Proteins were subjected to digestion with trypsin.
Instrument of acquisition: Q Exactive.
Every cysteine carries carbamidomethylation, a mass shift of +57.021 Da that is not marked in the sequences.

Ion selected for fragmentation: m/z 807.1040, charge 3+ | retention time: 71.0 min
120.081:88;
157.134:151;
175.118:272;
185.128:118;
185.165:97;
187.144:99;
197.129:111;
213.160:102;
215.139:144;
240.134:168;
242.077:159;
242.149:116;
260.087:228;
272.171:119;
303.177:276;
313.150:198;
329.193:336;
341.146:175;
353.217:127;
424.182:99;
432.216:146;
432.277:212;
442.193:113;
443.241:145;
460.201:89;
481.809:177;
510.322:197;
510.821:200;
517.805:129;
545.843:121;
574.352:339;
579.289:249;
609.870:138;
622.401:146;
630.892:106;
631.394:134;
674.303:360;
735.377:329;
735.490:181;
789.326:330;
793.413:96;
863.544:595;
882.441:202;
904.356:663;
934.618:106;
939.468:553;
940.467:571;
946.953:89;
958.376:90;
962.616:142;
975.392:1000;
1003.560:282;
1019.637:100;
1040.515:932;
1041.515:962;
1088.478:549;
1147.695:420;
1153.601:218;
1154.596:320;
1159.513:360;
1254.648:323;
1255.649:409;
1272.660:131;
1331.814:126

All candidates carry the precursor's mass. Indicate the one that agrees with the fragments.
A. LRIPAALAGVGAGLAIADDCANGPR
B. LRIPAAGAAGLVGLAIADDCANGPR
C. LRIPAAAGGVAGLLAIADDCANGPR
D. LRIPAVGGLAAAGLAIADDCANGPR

LRIPAALAGVGAGLAIADDCANGPR, candidate A.

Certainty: 99%
Assigned peaks:
- y1 +R, 175.12
- y2 +P, 272.17
- y3 +G, 329.19
- y4 +N, 443.24
- y6 +CA, 674.30
- y7 +D, 789.33
- y8 +D, 904.36
- y9 +A, 975.39
- y10 +I, 1088.48
- y11 +A, 1159.51
- y24++, 1153.60
- b6, 622.40
- b7 +L, 735.49
- b9 +AG, 863.54
- b9++, 432.28
- b10 +V, 962.62
- b10++, 481.81
- b11 +G, 1019.64
- b11++, 510.32
- b12++ +A, 545.84
- b13 +G, 1147.70
- b13++, 574.35
- b14++ +L, 630.89
- b15 +A, 1331.81
- y9-NH3, 958.38
- a10, 934.62
- int(AL-CO), 157.13
- int(AL), 185.13
- int(PAA), 240.13
- int(LAG), 242.15
- int(IPAA), 353.22
- b11++ isotope, 510.82
- b14++ isotope, 631.39
Looks chimeric with: GDSVTITGFGVFEQR (2+), giving b3 260.09, y2 303.18, y3 432.22, b5 460.20, y4 579.29, y6 735.38, y7 882.44, y8 939.47, y9 1040.52, y11 1254.65